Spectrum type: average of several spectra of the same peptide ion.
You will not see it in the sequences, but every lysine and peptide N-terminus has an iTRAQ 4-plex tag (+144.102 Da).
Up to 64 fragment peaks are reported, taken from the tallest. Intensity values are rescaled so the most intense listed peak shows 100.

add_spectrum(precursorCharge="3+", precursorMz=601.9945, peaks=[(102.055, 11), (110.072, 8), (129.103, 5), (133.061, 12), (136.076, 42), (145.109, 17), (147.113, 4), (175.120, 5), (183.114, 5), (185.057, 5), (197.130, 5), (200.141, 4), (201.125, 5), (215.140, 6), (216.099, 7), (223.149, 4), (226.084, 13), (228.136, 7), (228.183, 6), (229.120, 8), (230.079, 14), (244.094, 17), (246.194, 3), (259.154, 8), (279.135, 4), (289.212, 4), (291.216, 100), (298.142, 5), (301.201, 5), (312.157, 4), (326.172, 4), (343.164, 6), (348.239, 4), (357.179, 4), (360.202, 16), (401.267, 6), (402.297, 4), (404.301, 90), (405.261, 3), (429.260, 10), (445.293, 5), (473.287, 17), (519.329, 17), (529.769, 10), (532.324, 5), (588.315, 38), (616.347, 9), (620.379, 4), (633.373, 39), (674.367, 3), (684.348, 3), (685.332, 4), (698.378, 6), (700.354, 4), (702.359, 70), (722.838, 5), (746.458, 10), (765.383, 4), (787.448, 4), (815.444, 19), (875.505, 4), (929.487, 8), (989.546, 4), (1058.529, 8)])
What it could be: {"NTIDNINEINDIK": "99%"}
Mods: only the fixed ones
Formula: C71[13C]6H130N20[15N]2O27
Calculated mass: 1802.9618 Da
Bonds covered: 12 of 12
Matched peaks:
y1 +K: 291.216
y2 +I: 404.301
y3 +D: 519.329
y4 +N: 633.373
y5 +I: 746.458
y6 +E: 875.505
y7 +N: 989.546
b1 +N: 259.154
b2 +T: 360.202
b3 +I: 473.287
b4 +D: 588.315
b5 +N: 702.359
b6 +I: 815.444
b7 +N: 929.487
b8 +E: 1058.529
y4-NH3: 616.347
b5-H2O: 684.348
b5-NH3: 685.332
a3: 445.293
a5: 674.367
a6: 787.448
int(TI-H2O): 197.130
int(NI-CO): 200.141
int(ID-CO): 201.125
int(TI): 215.140
int(NE-CO): 216.099
int(NE-H2O): 226.084
int(NI): 228.136
int(ID): 229.120
int(DN): 230.079
int(NE): 244.094
int(IDN): 343.164
int(INE): 357.179
immonium E: 102.055
cleaved tag: 145.109

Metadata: The sample material stems from Plasmodium falciparum. Fragmentation technique: HCD.